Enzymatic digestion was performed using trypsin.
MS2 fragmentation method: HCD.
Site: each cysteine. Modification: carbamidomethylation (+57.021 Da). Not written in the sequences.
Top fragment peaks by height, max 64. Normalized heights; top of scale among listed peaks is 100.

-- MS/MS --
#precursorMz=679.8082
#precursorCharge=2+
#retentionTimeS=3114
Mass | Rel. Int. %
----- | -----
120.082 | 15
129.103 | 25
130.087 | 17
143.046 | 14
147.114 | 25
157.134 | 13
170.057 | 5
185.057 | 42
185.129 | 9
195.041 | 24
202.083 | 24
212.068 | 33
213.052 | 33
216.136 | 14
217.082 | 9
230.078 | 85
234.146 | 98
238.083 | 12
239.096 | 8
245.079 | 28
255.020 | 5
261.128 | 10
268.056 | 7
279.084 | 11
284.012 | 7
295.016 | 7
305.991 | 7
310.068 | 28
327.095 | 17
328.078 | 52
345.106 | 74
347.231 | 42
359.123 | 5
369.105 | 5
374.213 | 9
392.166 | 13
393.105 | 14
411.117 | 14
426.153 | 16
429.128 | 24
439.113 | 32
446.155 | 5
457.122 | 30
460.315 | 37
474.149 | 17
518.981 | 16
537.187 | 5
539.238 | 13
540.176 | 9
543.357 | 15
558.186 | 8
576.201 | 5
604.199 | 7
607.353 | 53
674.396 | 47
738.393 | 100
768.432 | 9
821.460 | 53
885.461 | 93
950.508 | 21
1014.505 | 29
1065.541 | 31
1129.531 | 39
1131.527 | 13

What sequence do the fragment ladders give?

For precursor m/z 679.8082 and charge 2+: neutral mass 1357.602 Da.

The y series is read from the C-terminus and starts from water plus a proton (19.018):
y1 147.114: +128.096 = K
y2 234.146: +87.032 = S
y3 347.231: +113.085 = L/I
y4 460.315: +113.084 = L/I
y5 607.353: +147.038 = M(+15.99)
y6 738.393: +131.040 = M
y7 885.461: +147.068 = F
y8 1014.505: +129.044 = E
y9 1129.531: +115.026 = D
Remainder from the last y ion to MH+: 229.08 = a gap (could be D + N, in either order)

b series read N-terminus first; origin at a proton (1.007):
b2 230.078: +229.071 = a gap (could be D + N, in either order)
b3 345.106: +115.028 = D
b4 474.149: +129.043 = E

The steps fix (229.071 Da)DEFMM(ox)LLSK, where a mass stands for residues that they leave open. Each L may be isoleucine.

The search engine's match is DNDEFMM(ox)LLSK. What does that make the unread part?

- DN: calculated 229.070, observed 229.071
The peptide's calculated mass is 1357.589 Da.

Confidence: 95%
Marked peaks: y1 +K (147.114), y2 +S (234.146), y3 +L (347.231), y4 +L (460.315), y5 +M(ox) (607.353), y6 +M (738.393), y7 +F (885.461), y8 +E (1014.505), y9 +D (1129.531), b2 +DN (230.078), b3 +D (345.106), b4 +E (474.149), y1-H2O (129.103), y1-NH3 (130.087), y2-H2O (216.136), y5-CH4SO (543.357), y6-CH4SO (674.396), y7-CH4SO (821.460), y8-CH4SO (950.508), y9-CH4SO (1065.541), b2-H2O (212.068), b2-NH3 (213.052), b3-H2O (327.095), b3-NH3 (328.078), b4-NH3 (457.122), a2 (202.083), a4 (446.155), int(DE-CO) (217.082), int(DE) (245.079), int(M(ox)L) (261.128), int(MM(ox)) (279.084), int(NDE) (359.123), int(M(ox)LL) (374.213), int(MM(ox)L) (392.166), int(FMM(ox)) (426.153), int(FMM(ox)L) (539.238), Imm-F (120.082)